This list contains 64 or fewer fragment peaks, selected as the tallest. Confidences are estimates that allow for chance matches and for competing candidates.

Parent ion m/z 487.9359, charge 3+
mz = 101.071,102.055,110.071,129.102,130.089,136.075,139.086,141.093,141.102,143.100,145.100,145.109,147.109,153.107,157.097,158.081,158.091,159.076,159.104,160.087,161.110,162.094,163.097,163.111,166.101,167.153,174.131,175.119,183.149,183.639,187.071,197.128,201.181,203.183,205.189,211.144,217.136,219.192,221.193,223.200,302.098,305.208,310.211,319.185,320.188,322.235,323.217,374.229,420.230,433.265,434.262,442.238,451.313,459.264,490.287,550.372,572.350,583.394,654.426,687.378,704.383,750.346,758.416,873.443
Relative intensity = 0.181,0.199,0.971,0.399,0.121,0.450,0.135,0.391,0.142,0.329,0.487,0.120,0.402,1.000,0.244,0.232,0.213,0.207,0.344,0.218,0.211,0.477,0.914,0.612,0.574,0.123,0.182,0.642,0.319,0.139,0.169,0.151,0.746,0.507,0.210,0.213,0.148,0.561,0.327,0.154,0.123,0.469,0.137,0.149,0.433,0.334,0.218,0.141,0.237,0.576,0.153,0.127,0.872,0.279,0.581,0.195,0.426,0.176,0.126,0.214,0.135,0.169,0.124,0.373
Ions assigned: 175.12: y1; 490.29: b2; 433.27: b1; 572.35: y5; 873.44: y8; 459.26: y4; 687.38: y6; 158.09: y1-17; 101.07: Q immonium; 704.38: b4; 442.24: y4-17; 758.42: y7
Potential peptides:
- [iTRAQ8plex]-QGVDADINGLR | 99%
PTMs: an iTRAQ 8-plex tag on the N-terminus; Calculated mass: 1460.7890 Da; Error: -2.1 ppm; From protein: Keratin, type I cytoskeletal 9 (KRT9, P35527); Location: 251-261; Taxon: Homo sapiens; Neutral mass: 1460.786 Da; Order not fixed by the main ion series: N8-L10

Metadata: Taxon: Trichinella pseudospiralis. Excretory-secretory products of muscle larvae from three geographic isolates of Trichinella pseudospiralis (Russia, USA, Australia) were compared by iTRAQ-based quantitative proteomics. Each isolate was labelled with two iTRAQ channels, and all six were pooled, so every run holds all isolates. Conditions of this sample: material: excretory-secretory products of muscle larvae; time: muscle larva stage; isolates mixed: USA, Australia, Russia (2 channels each). The digest was prepared with trypsin. Measured on Q Exactive.